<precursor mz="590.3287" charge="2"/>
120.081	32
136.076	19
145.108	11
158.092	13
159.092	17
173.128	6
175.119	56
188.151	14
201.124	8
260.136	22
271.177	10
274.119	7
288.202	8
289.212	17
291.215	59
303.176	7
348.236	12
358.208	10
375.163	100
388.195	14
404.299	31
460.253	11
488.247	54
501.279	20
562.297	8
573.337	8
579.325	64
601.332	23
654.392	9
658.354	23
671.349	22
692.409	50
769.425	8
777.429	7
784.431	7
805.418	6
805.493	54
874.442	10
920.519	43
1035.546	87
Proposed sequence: [+144.1021]-DDLLGFSLR
Estimated probability: 0.99
Precursor mass error: +1.0 ppm; Share of listed intensity explained: 64%; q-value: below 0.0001; From protein: Phosphoserine aminotransferase (Psat1, Q99K85); Organism: Mus musculus; Residues whose order the peaks leave open: none
Assignments: F immonium 120.081, intact tag 145.108, y1-NH3 158.092, SL-CO internal 173.128, y1 175.119, SL internal 201.124, b1 260.136, y2-NH3 271.177, y2 288.202, y3-NH3 358.208, b2 375.163, a3 460.253, b3 488.247, y5-NH3 562.297, a4 573.337, y5 579.325, b4 601.332, b5 658.354, y6 692.409, a6 777.429, b6 805.418, y7 805.493, b7-H2O 874.442, y8 920.519

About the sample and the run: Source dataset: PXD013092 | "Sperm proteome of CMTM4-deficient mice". Organism of origin: Mus musculus. The sample: material: sperm; itraq mix: Cmtm4 knockout and wild type. The protease here was trypsin. The mass spectrometer used for acquisition was Q Exactive.